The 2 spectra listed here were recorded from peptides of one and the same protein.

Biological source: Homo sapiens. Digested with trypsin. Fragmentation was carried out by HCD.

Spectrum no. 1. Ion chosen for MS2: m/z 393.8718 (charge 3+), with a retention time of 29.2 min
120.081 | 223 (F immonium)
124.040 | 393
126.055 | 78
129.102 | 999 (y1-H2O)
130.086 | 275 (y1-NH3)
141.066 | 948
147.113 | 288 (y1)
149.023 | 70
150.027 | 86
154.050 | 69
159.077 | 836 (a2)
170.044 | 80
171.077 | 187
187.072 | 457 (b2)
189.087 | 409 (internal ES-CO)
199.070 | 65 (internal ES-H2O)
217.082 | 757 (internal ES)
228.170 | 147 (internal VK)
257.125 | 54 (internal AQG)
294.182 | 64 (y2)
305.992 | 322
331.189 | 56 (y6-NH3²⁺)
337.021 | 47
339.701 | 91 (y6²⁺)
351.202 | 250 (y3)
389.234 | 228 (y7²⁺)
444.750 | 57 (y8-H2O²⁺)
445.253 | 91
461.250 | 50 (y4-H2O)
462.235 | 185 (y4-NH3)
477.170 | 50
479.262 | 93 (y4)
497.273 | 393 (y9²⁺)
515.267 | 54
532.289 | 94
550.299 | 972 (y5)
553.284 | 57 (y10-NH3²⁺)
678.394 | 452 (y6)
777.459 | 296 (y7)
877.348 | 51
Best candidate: GESEVKAQGFK - very high

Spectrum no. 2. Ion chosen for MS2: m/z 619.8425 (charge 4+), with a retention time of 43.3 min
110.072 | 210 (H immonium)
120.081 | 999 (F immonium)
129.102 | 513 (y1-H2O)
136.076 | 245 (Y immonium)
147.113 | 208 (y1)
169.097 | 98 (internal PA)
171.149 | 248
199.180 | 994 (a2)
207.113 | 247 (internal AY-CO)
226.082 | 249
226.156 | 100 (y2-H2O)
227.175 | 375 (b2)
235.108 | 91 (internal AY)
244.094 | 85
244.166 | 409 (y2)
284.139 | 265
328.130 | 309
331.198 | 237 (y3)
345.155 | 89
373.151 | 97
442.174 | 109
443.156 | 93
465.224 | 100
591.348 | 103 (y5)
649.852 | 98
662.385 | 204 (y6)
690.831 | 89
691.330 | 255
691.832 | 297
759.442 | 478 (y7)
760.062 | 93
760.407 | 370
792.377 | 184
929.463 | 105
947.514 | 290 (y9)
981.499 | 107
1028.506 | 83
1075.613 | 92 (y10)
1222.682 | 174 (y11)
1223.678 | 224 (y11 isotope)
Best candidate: ILAYYTRHHVFKSTPALFSPK - very high

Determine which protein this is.
Apoptosis facilitator Bcl-2-like protein 14 (BCL2L14, Q9BZR8).

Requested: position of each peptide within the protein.
ILAYYTRHHVFKSTPALFSPK (26-46), GESEVKAQGFK (261-271).

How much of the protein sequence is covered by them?
32 of its 327 residues (10%).